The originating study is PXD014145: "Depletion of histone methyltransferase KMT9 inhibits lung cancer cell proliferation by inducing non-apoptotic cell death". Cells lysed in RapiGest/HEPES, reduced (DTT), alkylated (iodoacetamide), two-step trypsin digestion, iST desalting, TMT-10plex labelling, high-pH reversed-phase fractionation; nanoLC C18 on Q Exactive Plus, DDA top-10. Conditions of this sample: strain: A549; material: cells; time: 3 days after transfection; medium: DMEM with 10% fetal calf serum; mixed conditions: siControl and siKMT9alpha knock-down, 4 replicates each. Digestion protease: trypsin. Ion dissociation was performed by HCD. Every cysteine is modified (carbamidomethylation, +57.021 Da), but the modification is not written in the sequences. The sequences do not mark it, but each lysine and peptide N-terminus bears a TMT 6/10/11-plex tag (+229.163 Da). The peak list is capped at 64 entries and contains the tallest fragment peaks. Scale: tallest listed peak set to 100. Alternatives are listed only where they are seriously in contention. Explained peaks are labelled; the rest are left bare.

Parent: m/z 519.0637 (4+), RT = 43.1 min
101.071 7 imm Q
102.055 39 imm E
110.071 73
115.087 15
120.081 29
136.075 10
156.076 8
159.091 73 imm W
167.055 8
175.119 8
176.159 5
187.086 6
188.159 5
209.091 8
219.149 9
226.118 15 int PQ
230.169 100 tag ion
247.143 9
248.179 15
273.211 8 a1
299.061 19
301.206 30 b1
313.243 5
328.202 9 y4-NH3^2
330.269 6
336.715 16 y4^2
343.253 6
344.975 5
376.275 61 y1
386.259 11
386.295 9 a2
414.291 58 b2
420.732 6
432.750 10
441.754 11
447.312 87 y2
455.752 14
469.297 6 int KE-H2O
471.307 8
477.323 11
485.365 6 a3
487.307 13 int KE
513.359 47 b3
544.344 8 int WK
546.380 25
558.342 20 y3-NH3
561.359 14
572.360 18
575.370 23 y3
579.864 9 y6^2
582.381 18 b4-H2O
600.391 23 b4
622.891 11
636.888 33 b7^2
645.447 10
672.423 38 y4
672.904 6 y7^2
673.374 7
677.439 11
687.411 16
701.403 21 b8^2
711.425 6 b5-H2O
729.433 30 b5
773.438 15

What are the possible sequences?
ALVSEWKEPQAK [99%]